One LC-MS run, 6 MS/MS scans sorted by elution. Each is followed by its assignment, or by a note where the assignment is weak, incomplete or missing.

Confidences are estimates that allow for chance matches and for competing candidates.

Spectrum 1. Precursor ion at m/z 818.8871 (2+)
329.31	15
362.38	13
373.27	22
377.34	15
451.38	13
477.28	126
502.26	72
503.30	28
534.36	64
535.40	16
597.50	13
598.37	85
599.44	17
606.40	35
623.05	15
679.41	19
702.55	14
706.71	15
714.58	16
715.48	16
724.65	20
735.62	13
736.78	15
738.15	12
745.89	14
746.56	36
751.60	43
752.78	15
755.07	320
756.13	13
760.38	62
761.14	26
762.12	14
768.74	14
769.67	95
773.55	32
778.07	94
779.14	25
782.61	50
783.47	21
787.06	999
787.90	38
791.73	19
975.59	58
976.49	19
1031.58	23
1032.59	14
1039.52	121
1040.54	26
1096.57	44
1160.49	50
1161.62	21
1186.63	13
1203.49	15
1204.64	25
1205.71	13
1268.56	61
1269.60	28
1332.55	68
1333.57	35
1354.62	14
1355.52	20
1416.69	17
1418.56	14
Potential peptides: unidentified
Precursor neutral mass: 1635.760 Da

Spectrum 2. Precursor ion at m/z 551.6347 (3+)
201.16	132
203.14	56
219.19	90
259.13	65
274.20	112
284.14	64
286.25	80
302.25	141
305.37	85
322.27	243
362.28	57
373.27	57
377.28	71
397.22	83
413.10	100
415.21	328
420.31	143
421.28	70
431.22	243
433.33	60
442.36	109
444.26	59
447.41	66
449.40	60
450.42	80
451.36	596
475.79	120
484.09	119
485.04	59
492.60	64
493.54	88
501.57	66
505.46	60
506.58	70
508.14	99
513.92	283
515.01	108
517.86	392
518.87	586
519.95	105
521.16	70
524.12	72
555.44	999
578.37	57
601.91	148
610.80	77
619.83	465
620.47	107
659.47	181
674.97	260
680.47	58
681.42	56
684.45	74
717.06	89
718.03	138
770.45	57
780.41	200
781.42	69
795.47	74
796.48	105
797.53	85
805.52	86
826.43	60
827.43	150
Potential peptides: {"[+42.0106]-ADGEEPEK[+304.2054]K[+304.2054]": 0.75}
Precursor neutral mass: 1651.882 Da
Fragment matches: a2 = 201.16, b3 = 286.25, b4 = 415.21, y2 2+ = 442.36, y1 = 451.36, y7 3+ = 475.79, y4 2+ = 555.44, b8 2+ = 601.91, y5 2+ = 619.83, y6 2+ = 684.45

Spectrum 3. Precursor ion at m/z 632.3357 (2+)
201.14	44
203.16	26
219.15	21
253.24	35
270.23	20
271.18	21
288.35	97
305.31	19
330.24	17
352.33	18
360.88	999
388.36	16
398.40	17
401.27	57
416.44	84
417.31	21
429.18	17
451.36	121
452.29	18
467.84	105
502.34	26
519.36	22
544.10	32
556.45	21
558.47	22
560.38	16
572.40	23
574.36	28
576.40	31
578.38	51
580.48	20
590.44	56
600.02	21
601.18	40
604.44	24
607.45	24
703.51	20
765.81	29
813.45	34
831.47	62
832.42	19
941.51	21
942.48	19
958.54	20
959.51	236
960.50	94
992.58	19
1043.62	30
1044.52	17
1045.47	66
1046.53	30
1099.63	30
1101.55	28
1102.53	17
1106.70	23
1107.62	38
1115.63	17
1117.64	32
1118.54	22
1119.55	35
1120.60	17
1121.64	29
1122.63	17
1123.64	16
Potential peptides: no reliable match
Precursor neutral mass: 1262.657 Da

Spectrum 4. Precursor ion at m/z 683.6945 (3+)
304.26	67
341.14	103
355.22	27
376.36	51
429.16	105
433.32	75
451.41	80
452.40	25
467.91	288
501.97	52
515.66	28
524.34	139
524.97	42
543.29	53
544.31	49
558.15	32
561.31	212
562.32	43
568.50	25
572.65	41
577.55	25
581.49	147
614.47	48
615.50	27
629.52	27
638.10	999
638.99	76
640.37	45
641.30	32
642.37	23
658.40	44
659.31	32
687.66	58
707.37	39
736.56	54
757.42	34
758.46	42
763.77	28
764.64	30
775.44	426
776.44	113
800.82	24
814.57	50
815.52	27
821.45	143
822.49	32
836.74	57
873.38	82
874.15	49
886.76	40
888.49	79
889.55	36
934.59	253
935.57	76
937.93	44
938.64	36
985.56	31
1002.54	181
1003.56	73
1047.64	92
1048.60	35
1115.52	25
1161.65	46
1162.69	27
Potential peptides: {"[+304.2054]-ATTENLLNLVDQEER": 0.99}
PTMs: an iTRAQ 8-plex tag on the N-terminus | Calculated mass: 2048.0693 Da | Error: -3.7 ppm | Precursor neutral mass: 2048.062 Da
Fragment matches: y2 = 304.26, b1 = 376.36, y3 = 433.32, b6 2+ = 467.91, y8 2+ = 501.97, b7 2+ = 524.34, y4-H2O = 543.29, y4 = 561.31, y4 isotope = 562.32, b8 2+ = 581.49, b9 2+ = 638.10, b4 = 707.37, y6-H2O = 757.42, y6 = 775.44, y6 isotope = 776.44, b5 = 821.45, b5 isotope = 822.49, b13 2+ = 873.38, y7 = 888.49, y7 isotope = 889.55, b6 = 934.59, b6 isotope = 935.57, y8 = 1002.54, y8 isotope = 1003.56, b7 = 1047.64, b7 isotope = 1048.60, b8 = 1161.65, b8 isotope = 1162.69

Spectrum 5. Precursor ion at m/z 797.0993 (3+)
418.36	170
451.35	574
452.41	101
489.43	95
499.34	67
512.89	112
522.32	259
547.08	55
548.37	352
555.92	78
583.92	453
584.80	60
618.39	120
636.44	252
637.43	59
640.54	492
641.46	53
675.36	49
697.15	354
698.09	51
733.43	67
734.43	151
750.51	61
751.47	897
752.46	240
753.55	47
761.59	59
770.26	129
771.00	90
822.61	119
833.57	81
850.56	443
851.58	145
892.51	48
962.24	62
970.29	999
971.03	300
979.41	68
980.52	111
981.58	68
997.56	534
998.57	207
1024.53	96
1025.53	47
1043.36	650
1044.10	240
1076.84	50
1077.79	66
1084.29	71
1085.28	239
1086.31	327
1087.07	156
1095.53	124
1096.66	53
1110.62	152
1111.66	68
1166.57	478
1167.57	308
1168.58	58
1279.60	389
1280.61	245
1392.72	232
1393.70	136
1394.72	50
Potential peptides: {"[+304.2054]-IAEGFSDAALIM[+15.9949]VDNAK[+304.2054]": 0.99}
PTMs: an iTRAQ 8-plex tag on the N-terminus, oxidation on M12 and an iTRAQ 8-plex tag on K17 | Calculated mass: 2388.2820 Da | Error: -2.5 ppm | Protein match: ER membrane protein complex subunit 8 (Emc8, Q5FVL2) | Precursor neutral mass: 2388.276 Da
Fragment matches: b1 = 418.36, y1 = 451.35, y1 isotope = 452.41, b2 = 489.43, y6 2+ = 499.34, b7 2+ = 512.89, y2 = 522.32, b8 2+ = 548.37, y7 2+ = 555.92, b9 2+ = 583.92, b3 = 618.39, y3 = 636.44, y3 isotope = 637.43, b10 2+ = 640.54, b4 = 675.36, b11 2+ = 697.15, y4-H2O = 733.43, y4-NH3 = 734.43, y4 = 751.47, y4 isotope = 752.46, b12-H2O 2+ = 761.59, b12 2+ = 770.26, b5 = 822.61, y5-NH3 = 833.57, y5 = 850.56, y5 isotope = 851.58, b16 2+ = 970.29, y6-NH3 = 980.52, y6-NH3 isotope = 981.58, y6 = 997.56, y6 isotope = 998.57, b7 = 1024.53, b7 isotope = 1025.53, b8 = 1095.53, b8 isotope = 1096.66, y7 = 1110.62, y7 isotope = 1111.66, b9 = 1166.57, b9 isotope = 1167.57, b10 = 1279.60, b10 isotope = 1280.61, b11 = 1392.72, b11 isotope = 1393.70

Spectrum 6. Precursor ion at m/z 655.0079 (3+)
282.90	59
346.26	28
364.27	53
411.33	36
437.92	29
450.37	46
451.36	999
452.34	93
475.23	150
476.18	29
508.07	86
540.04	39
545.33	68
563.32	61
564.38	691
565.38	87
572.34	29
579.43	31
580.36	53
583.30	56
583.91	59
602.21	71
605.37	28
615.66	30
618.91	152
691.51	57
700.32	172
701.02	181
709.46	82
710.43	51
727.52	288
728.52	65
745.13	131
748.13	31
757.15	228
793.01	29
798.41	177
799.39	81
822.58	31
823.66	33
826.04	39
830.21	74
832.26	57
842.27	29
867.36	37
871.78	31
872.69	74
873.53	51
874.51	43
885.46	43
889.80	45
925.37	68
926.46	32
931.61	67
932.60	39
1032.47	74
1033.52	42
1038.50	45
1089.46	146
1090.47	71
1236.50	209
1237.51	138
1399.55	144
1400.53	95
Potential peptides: not identified
Precursor neutral mass: 1962.002 Da

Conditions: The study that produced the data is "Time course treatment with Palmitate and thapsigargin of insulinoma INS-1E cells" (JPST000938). The sample material stems from Rattus rattus. Experimental condition: material: INS-1E insulinoma cells; strain: INS-1E. The digesting enzyme was trypsin. Acquisition: CID on LTQ Orbitrap Velos. Fragment m/z values are accurate only to about 0.5.